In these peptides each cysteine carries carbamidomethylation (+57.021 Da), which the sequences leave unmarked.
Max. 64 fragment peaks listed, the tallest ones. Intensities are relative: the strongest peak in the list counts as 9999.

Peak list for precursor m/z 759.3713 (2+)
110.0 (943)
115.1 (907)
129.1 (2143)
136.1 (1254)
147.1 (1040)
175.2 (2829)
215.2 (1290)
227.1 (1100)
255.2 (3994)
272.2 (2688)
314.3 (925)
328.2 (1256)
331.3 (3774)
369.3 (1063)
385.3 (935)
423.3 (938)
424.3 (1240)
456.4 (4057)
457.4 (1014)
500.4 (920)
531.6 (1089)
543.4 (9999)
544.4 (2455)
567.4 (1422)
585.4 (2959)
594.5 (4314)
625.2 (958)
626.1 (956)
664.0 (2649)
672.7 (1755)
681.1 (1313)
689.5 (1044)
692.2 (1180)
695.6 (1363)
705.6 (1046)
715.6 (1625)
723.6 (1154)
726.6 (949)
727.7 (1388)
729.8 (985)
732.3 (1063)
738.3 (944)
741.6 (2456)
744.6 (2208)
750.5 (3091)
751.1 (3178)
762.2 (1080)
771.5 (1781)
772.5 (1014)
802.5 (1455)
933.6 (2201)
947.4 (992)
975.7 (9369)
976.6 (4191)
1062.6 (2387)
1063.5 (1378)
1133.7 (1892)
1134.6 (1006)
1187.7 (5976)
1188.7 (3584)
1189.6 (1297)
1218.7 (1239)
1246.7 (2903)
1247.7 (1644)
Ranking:
- SSRPDGFGEEALPR	high, 99%
Mods: none; Elemental formula: C64H100N20O23; Mass error: +0.7 ppm; Cleavages seen: 7 of 13; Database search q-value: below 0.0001; Organism: Toxoplasma gondii; Residues whose order the peaks leave open: S1-R3, P4-D5, G6-F7, G8-E9, P13-R14
Peak annotations:
110.0 (943) "?"
115.1 (907) "?"
129.1 (2143) "?"
136.1 (1254) "?"
147.1 (1040) "a2"
175.2 (2829) "b2 or y1"
215.2 (1290) "?"
227.1 (1100) "?"
255.2 (3994) "y2-NH3"
272.2 (2688) "y2"
314.3 (925) "b3-NH3"
328.2 (1256) "?"
331.3 (3774) "b3"
369.3 (1063) "?"
385.3 (935) "y3"
423.3 (938) "?"
424.3 (1240) "?"
456.4 (4057) "y4"
457.4 (1014) "y4 isotope"
500.4 (920) "?"
531.6 (1089) "?"
543.4 (9999) "b5"
544.4 (2455) "b5 isotope"
567.4 (1422) "b11^2 or y5-H2O"
585.4 (2959) "y5"
594.5 (4314) "y11^2"
625.2 (958) "?"
626.1 (956) "?"
664.0 (2649) "?"
672.7 (1755) "y12^2 or b13^2"
681.1 (1313) "?"
689.5 (1044) "?"
692.2 (1180) "?"
695.6 (1363) "?"
705.6 (1046) "?"
715.6 (1625) "?"
723.6 (1154) "?"
726.6 (949) "?"
727.7 (1388) "?"
729.8 (985) "?"
732.3 (1063) "?"
738.3 (944) "?"
741.6 (2456) "?"
744.6 (2208) "?"
750.5 (3091) "precursor-H2O^2"
751.1 (3178) "?"
762.2 (1080) "?"
771.5 (1781) "y7"
772.5 (1014) "y7 isotope"
802.5 (1455) "?"
933.6 (2201) "b9"
947.4 (992) "?"
975.7 (9369) "y9"
976.6 (4191) "y9 isotope"
1062.6 (2387) "b10"
1063.5 (1378) "b10 isotope"
1133.7 (1892) "b11"
1134.6 (1006) "b11 isotope"
1187.7 (5976) "y11"
1188.7 (3584) "y11 isotope"
1189.6 (1297) "?"
1218.7 (1239) "?"
1246.7 (2903) "b12"
1247.7 (1644) "b12 isotope"

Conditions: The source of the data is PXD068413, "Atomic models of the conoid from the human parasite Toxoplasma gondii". Taxon: Toxoplasma gondii. The sample was digested using trypsin. The instrument in this experiment was Orbitrap Eclipse. Fragment masses are of low resolution, good to about 0.5 m/z.